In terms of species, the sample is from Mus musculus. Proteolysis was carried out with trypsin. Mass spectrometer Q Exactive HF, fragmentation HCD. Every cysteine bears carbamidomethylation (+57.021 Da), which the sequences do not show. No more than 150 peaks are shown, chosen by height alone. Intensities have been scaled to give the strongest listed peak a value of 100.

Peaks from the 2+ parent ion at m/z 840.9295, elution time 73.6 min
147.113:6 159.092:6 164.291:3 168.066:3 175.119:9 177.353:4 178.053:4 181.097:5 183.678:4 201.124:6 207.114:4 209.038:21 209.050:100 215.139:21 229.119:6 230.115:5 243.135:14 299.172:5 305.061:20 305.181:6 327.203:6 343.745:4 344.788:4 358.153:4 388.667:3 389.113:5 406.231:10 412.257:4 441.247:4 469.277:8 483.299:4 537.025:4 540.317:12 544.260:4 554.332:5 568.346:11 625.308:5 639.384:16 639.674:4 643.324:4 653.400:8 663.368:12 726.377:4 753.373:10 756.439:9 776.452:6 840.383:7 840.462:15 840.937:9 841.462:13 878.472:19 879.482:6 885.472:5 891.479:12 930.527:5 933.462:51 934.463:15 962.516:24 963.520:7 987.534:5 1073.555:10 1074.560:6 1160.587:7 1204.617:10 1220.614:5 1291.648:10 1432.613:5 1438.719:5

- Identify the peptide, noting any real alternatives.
  - EIFSNQADLSGITGTK (prob. 0.99)

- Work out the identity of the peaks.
  y1 = 147.113; a2 = 215.139; b2 = 243.135; y3 = 305.181; y4 = 406.231; y7 = 663.368; y8 = 776.452; y9 = 891.479; y10 = 962.516; y10 iso1 = 963.520; y11-NH3 = 1073.555; y11-NH3 iso1 = 1074.560; y12 = 1204.617; y13 = 1291.648; y14 = 1438.719

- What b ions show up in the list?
  b2.

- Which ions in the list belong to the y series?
  y1, y3, y4, y7, y8, y9, y10, y12, y13 and y14.

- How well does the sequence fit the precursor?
  m/z (calc) = 840.9256; error = +4.6 ppm.